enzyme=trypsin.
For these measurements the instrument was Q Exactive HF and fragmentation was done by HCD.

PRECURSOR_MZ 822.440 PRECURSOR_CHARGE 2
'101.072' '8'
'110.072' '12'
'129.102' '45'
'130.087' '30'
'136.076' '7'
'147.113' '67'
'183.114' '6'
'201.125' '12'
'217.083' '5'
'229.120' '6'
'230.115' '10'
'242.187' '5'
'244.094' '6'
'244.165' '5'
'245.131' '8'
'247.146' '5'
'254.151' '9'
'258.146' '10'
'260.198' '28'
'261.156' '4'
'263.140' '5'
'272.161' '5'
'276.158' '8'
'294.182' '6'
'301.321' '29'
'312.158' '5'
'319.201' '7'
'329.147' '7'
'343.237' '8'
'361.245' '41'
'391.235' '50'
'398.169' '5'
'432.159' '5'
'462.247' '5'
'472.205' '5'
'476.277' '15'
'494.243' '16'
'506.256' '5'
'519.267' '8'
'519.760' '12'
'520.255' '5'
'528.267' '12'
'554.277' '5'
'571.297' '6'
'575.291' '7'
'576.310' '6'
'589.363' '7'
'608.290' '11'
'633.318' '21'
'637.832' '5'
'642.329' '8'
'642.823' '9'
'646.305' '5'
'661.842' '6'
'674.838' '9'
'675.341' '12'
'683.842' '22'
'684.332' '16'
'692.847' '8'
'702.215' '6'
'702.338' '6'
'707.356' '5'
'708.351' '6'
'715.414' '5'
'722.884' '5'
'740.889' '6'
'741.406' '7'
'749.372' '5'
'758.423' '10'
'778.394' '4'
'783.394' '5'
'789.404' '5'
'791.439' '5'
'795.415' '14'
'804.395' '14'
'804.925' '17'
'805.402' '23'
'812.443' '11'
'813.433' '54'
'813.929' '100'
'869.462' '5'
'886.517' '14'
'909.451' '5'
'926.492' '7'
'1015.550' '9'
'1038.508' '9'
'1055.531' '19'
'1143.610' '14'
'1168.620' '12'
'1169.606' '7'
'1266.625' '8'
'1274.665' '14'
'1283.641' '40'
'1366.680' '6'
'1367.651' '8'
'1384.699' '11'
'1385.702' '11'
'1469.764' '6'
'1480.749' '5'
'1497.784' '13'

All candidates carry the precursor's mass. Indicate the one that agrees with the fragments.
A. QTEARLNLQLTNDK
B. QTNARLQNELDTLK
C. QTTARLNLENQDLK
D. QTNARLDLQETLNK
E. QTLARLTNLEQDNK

Candidate B: QTNARLQNELDTLK.

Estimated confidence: firm
Ions assigned: 101.07 -> a1 | 129.10 -> y1-H2O | 130.09 -> y1-NH3 | 147.11 -> y1 | 201.13 -> int. LD-CO | 217.08 -> int. DT | 229.12 -> int. LD | 230.12 -> b2 | 242.19 -> y2-H2O | 244.09 -> int. NE | 260.20 -> y2 | 343.24 -> y3-H2O | 361.25 -> y3 | 398.17 -> b4-NH3 | 472.21 -> int. NELD | 476.28 -> y4 | 519.27 -> b9-H2O^2 | 519.76 -> b9-NH3^2 | 528.27 -> b9^2 | 554.28 -> b5-NH3 | 571.30 -> b5 | 589.36 -> y5 | 633.32 -> b11-H2O^2 | 642.33 -> b11^2 | 683.84 -> b12-H2O^2 | 684.33 -> b12-NH3^2 | 692.85 -> b12^2 | 740.89 -> b13-NH3^2 | 749.37 -> b13^2 | 758.42 -> y13^2 | 795.42 -> b7-NH3 | 812.44 -> b7 | 813.43 -> precursor-H2O^2 | 813.93 -> precursor-NH3^2 | 909.45 -> b8-NH3 | 926.49 -> b8 | 1038.51 -> b9-NH3 | 1055.53 -> b9 | 1168.62 -> b10 | 1266.63 -> b11-NH3 | 1283.64 -> b11 | 1366.68 -> b12-H2O | 1367.65 -> b12-NH3 | 1384.70 -> b12 | 1385.70 -> b12 13C | 1480.75 -> b13-NH3 | 1497.78 -> b13